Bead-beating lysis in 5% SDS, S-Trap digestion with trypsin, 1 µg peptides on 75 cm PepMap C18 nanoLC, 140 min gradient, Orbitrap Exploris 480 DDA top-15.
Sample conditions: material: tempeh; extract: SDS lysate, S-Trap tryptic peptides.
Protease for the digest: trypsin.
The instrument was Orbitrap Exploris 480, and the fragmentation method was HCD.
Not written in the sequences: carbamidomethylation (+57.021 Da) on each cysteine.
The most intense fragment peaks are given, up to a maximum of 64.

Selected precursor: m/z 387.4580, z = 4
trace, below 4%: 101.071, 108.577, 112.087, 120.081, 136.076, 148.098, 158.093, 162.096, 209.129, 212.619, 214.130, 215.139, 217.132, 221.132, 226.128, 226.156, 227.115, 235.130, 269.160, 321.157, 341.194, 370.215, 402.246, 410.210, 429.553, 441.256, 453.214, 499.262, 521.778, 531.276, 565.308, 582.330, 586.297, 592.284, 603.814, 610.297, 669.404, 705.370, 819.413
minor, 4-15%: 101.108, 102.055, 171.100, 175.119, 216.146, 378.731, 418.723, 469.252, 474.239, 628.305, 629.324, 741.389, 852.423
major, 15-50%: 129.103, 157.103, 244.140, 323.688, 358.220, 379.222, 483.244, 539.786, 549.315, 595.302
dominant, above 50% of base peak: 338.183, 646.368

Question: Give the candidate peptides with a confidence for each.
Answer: RSPQLENLRDYR
Certainty: 99%

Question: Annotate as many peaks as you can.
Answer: 101.071 -> imm(Q), 102.055 -> imm(E), 112.087 -> imm(R-NH3), 136.076 -> imm(Y), 158.093 -> y1-NH3, 162.096 -> b3-H2O++, 171.100 -> b3++, 175.119 -> y1, 216.146 -> a2, 226.128 -> b2-H2O, 227.115 -> b2-NH3, 235.130 -> b4++, 244.140 -> b2, 321.157 -> y2-NH3, 338.183 -> y2, 341.194 -> b3, 410.210 -> y6-NH3++, 418.723 -> y6++, 441.256 -> a4, 453.214 -> y3, 469.252 -> b4, 474.239 -> y7-H2O++, 483.244 -> y7++, 499.262 -> int(NLRD), 531.276 -> y8-NH3++, 539.786 -> y8++, 565.308 -> b5-NH3, 582.330 -> b5, 592.284 -> y4-NH3, 595.302 -> y9-NH3++, 603.814 -> y9++, 705.370 -> y5-NH3, 819.413 -> y6-NH3

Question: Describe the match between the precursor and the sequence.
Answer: m/z calculated: 387.4576. Resulting error: +1.1 ppm.

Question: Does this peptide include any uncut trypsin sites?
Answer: Uncut after R1 and R9; total 2.

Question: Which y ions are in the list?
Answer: y1, y2, y3, y6, y7, y8 and y9.

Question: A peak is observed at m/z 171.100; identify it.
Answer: At m/z 171.100: b3++, corresponding to the first 3 residues (RSP), charge 2+.